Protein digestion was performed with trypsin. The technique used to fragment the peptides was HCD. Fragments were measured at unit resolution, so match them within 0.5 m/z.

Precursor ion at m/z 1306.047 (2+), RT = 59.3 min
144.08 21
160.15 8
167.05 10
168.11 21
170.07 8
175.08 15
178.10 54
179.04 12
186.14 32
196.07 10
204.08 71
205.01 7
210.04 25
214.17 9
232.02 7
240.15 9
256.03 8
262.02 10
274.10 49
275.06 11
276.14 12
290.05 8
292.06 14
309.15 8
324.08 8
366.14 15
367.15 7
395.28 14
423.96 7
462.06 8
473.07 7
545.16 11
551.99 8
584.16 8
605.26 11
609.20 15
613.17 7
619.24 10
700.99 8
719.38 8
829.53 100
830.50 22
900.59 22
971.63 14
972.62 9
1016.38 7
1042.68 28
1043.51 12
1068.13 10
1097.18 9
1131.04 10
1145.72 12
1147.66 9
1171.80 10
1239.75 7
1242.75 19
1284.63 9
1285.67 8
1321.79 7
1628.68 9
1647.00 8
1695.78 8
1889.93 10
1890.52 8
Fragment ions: y7 = 829.53, y8 = 900.59, y9 = 971.63, y10 = 1042.68, y11 = 1171.80, y12 = 1242.75, y15 = 1647.00, y17 = 1889.93, b3 = 395.28, b5 = 609.20, y7 iso1 = 830.50, y9 iso1 = 972.62, y10 iso1 = 1043.51
Match: M(ox)SC(cam)VDINEC(cam)DEAEAAAPLC(cam)VNAR (confidence 0.99)
Modified residues: oxidation on M1, carbamidomethylation on C3, carbamidomethylation on C9 and carbamidomethylation on C19
Chemical formula: C102H167N31O41S4
Precursor neutral mass: 2610.079 Da
Order not fixed by the main ion series: M1-C3, V4-D5, N7-E8, C9-E11, P17-R23